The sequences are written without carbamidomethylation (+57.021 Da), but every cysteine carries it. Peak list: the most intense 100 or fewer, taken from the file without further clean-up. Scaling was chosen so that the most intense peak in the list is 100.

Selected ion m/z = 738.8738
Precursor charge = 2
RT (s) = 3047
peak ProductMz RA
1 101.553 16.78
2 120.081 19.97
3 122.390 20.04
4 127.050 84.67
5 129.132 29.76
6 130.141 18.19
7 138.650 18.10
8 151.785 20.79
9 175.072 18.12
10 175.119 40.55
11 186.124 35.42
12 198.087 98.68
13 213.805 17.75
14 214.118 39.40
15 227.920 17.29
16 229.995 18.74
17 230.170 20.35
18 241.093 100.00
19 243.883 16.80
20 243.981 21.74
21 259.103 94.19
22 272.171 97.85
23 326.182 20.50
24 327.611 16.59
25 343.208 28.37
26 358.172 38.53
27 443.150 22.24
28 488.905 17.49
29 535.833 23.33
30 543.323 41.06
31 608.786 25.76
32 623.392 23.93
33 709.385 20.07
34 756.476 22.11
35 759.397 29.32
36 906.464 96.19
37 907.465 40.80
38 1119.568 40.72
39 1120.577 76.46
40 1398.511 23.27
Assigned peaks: 175.119 y1 +R, 272.171 y2 +P, 343.208 y3 +A, 543.323 y5 +LS, 759.397 y7 +SE, 906.464 y8 +F, 1119.568 y10 +NV, 259.103 b2 +(+43.01)-TN, 358.172 b3 +V, 326.182 y3-NH3, 241.093 b2-H2O, 186.124 int NV-CO, 214.118 int NV, 120.081 F immonium, 907.465 y8 13C
Peptide matches:
1. (+43.01)-TNVNVFSELSAPR	high
Mods: carbamylation on the N-terminus
Calculated mass: 1475.7369 Da
Precursor error: -2.6 ppm
Explained intensity: 52%
Protein's organism: Homo sapiens
Observed mass: 1475.733 Da
Residues the ladder does not order: T1-N2, N4-V5, S7-E8, L9-S10

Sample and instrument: The sample was obtained from Homo sapiens. Recorded for this sample: strain: U1810; material: lung cancer cell line cells; time: 32 h after transfection; method: TMT-10plex, HiRIEF, Q Exactive. The peptides come from proteins digested with trypsin. Spectra were acquired by HCD fragmentation.